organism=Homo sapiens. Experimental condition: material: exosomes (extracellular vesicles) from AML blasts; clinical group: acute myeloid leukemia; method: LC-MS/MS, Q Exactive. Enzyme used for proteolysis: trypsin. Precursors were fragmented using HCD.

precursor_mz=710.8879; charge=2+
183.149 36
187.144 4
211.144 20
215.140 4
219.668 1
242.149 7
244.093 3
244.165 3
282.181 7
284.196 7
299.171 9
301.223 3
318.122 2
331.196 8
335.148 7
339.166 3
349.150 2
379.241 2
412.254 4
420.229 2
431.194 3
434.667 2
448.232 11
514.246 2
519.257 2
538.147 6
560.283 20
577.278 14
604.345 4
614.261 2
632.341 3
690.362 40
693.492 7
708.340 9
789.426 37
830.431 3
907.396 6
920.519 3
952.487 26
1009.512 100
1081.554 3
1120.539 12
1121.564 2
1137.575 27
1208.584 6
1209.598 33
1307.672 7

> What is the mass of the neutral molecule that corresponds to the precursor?
That works out to 1419.761 Da: (m/z − 1.00728) × 2.

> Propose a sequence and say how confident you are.
LGLQGYVLELC[+57.0215]R
Estimated confidence: secure, 99%
Alternatives: n/a

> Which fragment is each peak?
| m/z | ion |
|---|---|
| 242.15 | int LQ |
| 284.20 | b3 |
| 299.17 | int GLQ |
| 318.12 | y2-NH3 |
| 335.15 | y2 |
| 349.15 | int QGY |
| 412.25 | b4 |
| 448.23 | y3 |
| 560.28 | y9-H2O^2+ |
| 577.28 | y4 |
| 604.35 | a6 |
| 632.34 | b6 |
| 690.36 | y5 |
| 789.43 | y6 |
| 952.49 | y7 |
| 1009.51 | y8 |
| 1120.54 | y9-NH3 |
| 1137.58 | y9 |
| 1307.67 | y11 |

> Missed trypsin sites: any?
Count: 0.

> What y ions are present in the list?
y2, y3, y4, y5, y6, y7, y8, y9 and y11.

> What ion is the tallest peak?
Assignment for m/z 1009.512: y8, i.e. the last 8 residues (GYVLELCR), charge 1+.

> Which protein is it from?
Myosin-binding protein H (MYBPH, Q13203), residues 100 to 111.